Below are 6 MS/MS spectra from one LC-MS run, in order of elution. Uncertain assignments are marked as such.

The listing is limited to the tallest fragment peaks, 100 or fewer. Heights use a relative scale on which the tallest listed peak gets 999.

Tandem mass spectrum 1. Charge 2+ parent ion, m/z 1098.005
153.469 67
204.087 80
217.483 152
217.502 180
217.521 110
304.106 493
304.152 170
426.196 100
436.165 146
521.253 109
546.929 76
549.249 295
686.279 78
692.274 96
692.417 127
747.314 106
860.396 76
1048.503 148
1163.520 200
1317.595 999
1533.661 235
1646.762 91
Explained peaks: 1048.503 = y12 | 1163.520 = y13 | 1317.595 = y15 | 1533.661 = y17 | 1646.762 = y18 | 549.249 = b5 | 860.396 = b8-H2O | 521.253 = a5 | 436.165 = int. GC[+57.0215]FA
Suggested sequence: IGC[+57.0215]FALSEPGN[+0.9840]GSDAGAAATTAR
Probability correct: 0.60

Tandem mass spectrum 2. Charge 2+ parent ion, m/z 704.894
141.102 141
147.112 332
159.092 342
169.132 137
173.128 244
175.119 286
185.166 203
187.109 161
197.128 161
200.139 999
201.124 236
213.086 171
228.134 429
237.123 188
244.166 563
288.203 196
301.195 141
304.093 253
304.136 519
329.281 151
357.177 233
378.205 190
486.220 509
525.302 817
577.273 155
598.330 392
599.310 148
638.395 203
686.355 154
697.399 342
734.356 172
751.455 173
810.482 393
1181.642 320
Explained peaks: 147.112 = y1 | 598.330 = y6 | 697.399 = y7 | 810.482 = y8 | 1181.642 = y11 | 228.134 = b2 | 357.177 = b3 | 486.220 = b4 | 200.139 = a2
Suggested sequence: [+57.0215]-GLEELLVGGSHLK
Probability correct: 0.65

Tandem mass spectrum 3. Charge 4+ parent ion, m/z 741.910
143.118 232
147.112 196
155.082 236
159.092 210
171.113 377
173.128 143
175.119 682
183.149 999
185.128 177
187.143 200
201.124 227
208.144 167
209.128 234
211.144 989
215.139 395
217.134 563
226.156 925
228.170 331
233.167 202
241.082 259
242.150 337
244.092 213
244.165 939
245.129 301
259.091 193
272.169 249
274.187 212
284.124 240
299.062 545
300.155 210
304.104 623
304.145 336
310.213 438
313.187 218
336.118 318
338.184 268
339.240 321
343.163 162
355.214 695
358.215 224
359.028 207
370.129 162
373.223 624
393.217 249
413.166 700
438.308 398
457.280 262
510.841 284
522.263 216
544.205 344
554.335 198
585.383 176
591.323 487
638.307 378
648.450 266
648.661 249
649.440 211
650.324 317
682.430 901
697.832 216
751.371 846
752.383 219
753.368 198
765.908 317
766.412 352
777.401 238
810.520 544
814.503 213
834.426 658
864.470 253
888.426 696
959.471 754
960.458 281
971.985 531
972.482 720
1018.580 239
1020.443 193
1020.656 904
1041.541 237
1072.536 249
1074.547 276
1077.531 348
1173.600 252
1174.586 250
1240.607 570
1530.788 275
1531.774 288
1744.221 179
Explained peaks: 175.119 = y1 | 393.217 = y3 | 522.263 = y4 | 650.324 = y5 | 751.371 = y6 | 888.426 = y7 | 959.471 = y8 | 1072.536 = y9 | 1173.600 = y10 | 1530.788 = y13 | 765.908 = y13²⁺ | 971.985 = y17²⁺ | 226.156 = b2 | 373.223 = b3 | 682.430 = b6 | 810.520 = b7 | 1020.656 = b9 | 510.841 = b9²⁺ | 208.144 = b2-H2O | 209.128 = b2-NH3 | 355.214 = b3-H2O | 284.124 = int. PGE | 310.213 = int. PLV | 339.240 = int. KPL | 413.166 = int. PGEE | 438.308 = int. PLVK | 457.280 = int. FPLV | 554.335 = int. PFPLV | 766.412 = y13²⁺+i | 972.482 = y17²⁺+i
Suggested sequence: KPFPLVKPLPGEEPLFTIAHTQEAFR selected as M+2
Probability correct: 0.98

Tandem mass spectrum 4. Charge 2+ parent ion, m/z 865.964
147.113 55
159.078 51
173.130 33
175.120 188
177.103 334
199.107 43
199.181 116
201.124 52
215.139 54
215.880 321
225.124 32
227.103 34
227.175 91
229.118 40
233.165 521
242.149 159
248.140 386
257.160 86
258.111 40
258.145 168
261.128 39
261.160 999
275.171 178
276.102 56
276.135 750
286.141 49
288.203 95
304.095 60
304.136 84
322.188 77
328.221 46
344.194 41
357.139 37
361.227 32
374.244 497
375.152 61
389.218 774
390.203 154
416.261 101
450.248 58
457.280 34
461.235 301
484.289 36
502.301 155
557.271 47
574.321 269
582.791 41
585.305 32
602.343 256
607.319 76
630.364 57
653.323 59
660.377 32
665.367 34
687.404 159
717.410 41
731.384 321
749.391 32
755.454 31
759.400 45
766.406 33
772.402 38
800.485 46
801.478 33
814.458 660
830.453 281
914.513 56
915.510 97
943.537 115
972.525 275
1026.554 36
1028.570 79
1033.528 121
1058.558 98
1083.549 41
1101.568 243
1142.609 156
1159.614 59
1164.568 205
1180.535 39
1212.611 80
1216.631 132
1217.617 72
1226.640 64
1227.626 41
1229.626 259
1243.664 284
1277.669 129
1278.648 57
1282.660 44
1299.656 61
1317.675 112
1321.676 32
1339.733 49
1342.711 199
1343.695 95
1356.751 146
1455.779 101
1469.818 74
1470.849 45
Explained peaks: 175.120 = y1 | 322.188 = y2 | 450.248 = y3 | 660.377 = y5 | 717.410 = y6 | 814.458 = y7 | 915.510 = y8 | 972.525 = y9 | 1101.568 = y10 | 1229.626 = y11 | 1342.711 = y12 | 1455.779 = y13 | 276.135 = b2 | 389.218 = b3 | 502.301 = b4 | 630.364 = b5 | 759.400 = b6 | 1083.549 = y10-H2O | 1212.611 = y11-NH3 | 484.289 = b4-H2O | 177.103 = a1 | 248.140 = a2 | 361.227 = a3
Suggested sequence: [+57.0215]-FALLQEGTPGPLQFR
Probability correct: 0.70

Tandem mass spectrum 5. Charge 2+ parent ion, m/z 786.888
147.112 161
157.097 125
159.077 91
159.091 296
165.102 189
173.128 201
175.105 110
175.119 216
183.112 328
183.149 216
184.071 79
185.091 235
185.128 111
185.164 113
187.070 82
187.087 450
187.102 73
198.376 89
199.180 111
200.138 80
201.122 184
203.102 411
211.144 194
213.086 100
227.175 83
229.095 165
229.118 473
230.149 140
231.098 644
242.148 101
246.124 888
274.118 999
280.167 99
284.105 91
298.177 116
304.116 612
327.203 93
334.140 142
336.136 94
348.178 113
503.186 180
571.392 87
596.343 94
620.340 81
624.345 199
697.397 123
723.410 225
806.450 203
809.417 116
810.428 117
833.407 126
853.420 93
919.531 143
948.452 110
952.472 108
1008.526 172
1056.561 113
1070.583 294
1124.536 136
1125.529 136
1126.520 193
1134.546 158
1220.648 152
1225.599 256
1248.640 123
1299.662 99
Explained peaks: 348.178 = y3 | 697.397 = y6 | 1070.583 = y9 | 1299.662 = y11 | 274.118 = b2 | 503.186 = b4 | 1126.520 = b9 | 1225.599 = b10 | 229.118 = y2-H2O | 246.124 = a2 | 159.091 = immonium W
Suggested sequence: SWNDPLYHLVTEV
Probability correct: 0.60

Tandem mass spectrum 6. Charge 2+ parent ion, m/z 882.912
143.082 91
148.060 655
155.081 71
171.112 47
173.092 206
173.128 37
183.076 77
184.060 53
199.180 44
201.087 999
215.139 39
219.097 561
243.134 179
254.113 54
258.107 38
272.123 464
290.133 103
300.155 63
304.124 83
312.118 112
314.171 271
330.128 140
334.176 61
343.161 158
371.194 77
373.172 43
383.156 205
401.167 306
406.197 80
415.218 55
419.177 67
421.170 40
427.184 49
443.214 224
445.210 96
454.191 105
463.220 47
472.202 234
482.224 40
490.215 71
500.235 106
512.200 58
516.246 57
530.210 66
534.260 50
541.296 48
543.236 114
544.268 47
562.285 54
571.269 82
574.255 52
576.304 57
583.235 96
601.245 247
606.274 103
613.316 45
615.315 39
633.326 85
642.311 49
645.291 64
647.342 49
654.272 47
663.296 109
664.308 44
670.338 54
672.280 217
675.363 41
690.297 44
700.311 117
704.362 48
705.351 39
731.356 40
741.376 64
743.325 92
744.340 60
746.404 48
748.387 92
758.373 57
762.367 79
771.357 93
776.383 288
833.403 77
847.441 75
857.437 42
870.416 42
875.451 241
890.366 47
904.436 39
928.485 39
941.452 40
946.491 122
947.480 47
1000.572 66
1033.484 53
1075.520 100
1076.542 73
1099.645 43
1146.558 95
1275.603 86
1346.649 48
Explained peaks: 148.060 = y1 | 219.097 = y2 | 290.133 = y3 | 419.177 = y4 | 490.215 = y5 | 690.297 = y7 | 890.366 = y9 | 201.087 = b2 | 314.171 = b3 | 443.214 = b4 | 606.274 = b5 | 663.296 = b6 | 776.383 = b7 | 875.451 = b8 | 946.491 = b9 | 1075.520 = b10 | 1146.558 = b11 | 1275.603 = b12 | 1346.649 = b13 | 272.123 = y3-H2O | 401.167 = y4-H2O | 472.202 = y5-H2O | 601.245 = y6-H2O | 672.280 = y7-H2O | 183.076 = b2-H2O | 645.291 = b6-H2O | 758.373 = b7-H2O | 857.437 = b8-H2O | 928.485 = b9-H2O | 173.092 = a2 | 415.218 = a4 | 748.387 = a7 | 143.082 = int. AA | 171.112 = int. GL | 215.139 = int. EL-CO | 243.134 = int. EL | 300.155 = int. VAE | 312.118 = int. EAE-H2O | 330.128 = int. EAE | 334.176 = int. YGL | 343.161 = int. AEAA | 371.194 = int. VAEA | 406.197 = int. LEY | 463.220 = int. LEYG
Suggested sequence: AELEYGLVAEAEAEAAE
Probability correct: 0.99

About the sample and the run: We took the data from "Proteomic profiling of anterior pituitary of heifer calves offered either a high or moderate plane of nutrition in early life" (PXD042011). In terms of species, the sample is from Bos taurus. Experimental condition: material: anterior pituitary; time: 21 weeks of age. The sample was digested using trypsin. Run on Q Exactive HF, fragmented with HCD.